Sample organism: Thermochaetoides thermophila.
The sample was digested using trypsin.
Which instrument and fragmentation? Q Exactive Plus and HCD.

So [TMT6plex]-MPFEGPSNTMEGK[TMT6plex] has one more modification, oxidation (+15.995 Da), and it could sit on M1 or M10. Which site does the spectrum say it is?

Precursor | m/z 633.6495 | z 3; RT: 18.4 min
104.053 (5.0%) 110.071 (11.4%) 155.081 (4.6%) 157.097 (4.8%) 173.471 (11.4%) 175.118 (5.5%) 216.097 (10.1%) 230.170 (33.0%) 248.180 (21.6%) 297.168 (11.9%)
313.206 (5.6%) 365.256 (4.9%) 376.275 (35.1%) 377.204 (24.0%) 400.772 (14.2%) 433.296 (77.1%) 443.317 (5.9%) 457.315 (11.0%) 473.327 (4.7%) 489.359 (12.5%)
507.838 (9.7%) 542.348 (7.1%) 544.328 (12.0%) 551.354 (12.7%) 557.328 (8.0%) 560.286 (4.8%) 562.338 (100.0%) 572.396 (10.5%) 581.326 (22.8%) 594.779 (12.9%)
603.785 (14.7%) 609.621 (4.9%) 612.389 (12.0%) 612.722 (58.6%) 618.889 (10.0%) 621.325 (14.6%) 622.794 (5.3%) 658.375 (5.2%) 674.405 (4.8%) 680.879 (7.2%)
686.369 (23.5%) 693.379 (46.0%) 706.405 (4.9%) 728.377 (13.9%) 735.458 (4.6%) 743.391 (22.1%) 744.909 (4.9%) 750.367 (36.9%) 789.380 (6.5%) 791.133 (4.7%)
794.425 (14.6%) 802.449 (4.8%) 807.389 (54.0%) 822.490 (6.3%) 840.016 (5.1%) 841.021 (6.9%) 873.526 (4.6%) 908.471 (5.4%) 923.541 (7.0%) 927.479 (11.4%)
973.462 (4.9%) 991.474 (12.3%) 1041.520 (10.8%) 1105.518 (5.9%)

Evidence: y4 at 693.379, b4 at 750.367 and b5 at 807.389. Fits M1. Does not fit M10. So it is M1: [TMT6plex]-M[Oxidation]PFEGPSNTMEGK[TMT6plex].

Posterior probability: 0.99
Matched peaks:
376.275,y1
433.296,y2
562.338,y3
693.379,y4
794.425,y5
908.471,y6
377.204,b1
621.325,b3
750.367,b4
807.389,b5
991.474,b7
1105.518,b8
544.328,y3-H2O
557.328,b3-CH4SO
686.369,b4-CH4SO
743.391,b5-CH4SO
789.380,b5-H2O
927.479,b7-CH4SO
973.462,b7-H2O
1041.520,b8-CH4SO
155.081,GP internal
216.097,NT internal
104.053,immonium M
230.170,cleaved tag